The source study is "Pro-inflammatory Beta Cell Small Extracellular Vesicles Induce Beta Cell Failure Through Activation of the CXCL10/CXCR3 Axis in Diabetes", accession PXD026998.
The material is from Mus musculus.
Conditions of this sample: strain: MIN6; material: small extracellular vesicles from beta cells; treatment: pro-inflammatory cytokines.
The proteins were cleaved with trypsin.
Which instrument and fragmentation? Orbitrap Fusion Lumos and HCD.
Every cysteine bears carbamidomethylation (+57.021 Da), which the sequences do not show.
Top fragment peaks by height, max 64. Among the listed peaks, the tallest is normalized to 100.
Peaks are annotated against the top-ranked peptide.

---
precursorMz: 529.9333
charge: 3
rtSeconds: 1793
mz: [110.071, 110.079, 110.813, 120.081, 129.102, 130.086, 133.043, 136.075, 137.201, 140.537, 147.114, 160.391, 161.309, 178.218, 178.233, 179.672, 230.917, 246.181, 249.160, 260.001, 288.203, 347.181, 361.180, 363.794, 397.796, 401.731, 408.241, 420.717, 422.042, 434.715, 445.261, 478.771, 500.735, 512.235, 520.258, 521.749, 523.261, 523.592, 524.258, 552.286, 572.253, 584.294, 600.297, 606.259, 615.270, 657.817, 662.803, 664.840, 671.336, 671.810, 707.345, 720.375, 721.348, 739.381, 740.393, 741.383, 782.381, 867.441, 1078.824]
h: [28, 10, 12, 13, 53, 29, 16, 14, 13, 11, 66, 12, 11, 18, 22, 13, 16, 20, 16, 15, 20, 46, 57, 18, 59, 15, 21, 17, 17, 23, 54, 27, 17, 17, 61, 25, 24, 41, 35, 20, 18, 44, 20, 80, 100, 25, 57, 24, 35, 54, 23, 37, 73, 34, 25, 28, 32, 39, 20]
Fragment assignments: 147.11 y1 +K | 246.18 y2 +V | 720.38 y7 | 867.44 y8 +F | 584.29 b5 | 721.35 b6 +H | 361.18 b6 2+ | 434.72 b7 2+ +F | 615.27 b11 2+ | 671.81 b12 2+ +L | 129.10 y1-H2O | 130.09 y1-NH3 | 606.26 b11-H2O 2+ | 662.80 b12-H2O 2+ | 524.26 prec-NH3 3+ | 110.07 immonium H | 120.08 immonium F | 133.04 immonium C(cam)
Likeliest peptide: NRQGQHFCGGSLVK 90%
PTMs: only the fixed ones | Mass error: +2.8 ppm | Intensity explained: 46% | Backbone bonds with an ion: 6 of 13 | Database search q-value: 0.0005 | Source protein: Hepatocyte growth factor-like protein (Mst1, P26928) | Location: 505-518 | Protein's organism: Mus musculus | Neutral mass: 1586.778 Da